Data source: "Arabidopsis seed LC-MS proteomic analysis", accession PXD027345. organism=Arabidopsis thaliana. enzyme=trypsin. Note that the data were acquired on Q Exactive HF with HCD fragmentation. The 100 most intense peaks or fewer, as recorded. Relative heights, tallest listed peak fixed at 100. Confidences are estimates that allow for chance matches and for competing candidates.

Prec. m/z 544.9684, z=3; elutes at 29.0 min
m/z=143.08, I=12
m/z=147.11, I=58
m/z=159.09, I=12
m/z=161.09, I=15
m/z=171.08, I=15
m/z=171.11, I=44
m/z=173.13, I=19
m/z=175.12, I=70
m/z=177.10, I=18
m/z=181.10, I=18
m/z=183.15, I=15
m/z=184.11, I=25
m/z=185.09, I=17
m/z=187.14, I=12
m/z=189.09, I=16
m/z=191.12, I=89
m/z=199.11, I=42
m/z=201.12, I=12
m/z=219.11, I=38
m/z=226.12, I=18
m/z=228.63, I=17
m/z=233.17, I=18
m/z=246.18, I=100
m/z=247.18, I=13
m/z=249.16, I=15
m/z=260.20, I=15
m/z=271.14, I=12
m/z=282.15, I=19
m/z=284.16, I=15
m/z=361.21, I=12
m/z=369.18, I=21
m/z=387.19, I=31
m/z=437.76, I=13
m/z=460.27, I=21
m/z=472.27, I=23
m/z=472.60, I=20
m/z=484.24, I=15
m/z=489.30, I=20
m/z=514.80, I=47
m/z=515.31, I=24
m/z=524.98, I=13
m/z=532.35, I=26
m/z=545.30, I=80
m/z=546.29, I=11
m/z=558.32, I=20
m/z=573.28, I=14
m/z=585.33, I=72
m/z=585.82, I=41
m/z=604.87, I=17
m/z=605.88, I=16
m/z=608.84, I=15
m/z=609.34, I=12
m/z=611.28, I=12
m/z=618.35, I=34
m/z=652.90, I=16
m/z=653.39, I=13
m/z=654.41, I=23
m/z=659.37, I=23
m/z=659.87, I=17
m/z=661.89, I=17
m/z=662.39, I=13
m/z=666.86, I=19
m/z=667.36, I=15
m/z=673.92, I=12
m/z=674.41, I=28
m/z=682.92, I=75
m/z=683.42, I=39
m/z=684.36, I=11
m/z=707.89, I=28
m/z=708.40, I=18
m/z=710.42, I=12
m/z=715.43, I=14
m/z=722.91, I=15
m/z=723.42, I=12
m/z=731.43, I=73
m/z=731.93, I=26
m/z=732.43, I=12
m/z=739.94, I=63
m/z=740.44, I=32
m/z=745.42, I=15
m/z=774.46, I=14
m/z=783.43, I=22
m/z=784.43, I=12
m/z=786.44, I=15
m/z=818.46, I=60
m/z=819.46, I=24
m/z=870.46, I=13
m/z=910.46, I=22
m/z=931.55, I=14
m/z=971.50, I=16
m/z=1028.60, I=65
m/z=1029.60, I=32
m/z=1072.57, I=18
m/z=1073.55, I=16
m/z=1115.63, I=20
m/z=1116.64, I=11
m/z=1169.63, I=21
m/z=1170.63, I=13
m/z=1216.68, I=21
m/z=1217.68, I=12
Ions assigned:
147.11 y1 +K
246.18 y2 +V
361.21 y3 +D
489.30 y4 +K
618.35 y5 +E
731.43 y6 +I
818.46 y7 +S
931.55 y8 +L
1028.60 y9 +P
514.80 y9²⁺
1115.63 y10 +S
558.32 y10²⁺
1216.68 y11 +T
608.84 y11²⁺
659.37 y12²⁺ +T
707.89 y13²⁺ +P
472.27 y13³⁺
219.11 b2 +FA
191.12 a2
387.19 internal-PTTS
484.24 internal-PTTSP
247.18 y2 iso1
472.60 y13³⁺ iso1
515.31 y9²⁺ iso1
609.34 y11²⁺ iso1
659.87 y12²⁺ iso1
708.40 y13²⁺ iso1
732.43 y6 iso1
819.46 y7 iso1
1029.60 y9 iso1
1116.64 y10 iso1
1217.68 y11 iso1
Peptide matches: {"FAPTTSPLSIEKDVK": "99%"}
Modified residues: none | Molecular formula: C74H121N17O24 | Theoretical neutral mass: 1631.8770 Da | Mass error: +3.9 ppm | Backbone bonds with an ion: 13 of 14 | Precursor neutral mass: 1631.883 Da | Stretches of unproven order: F1-A2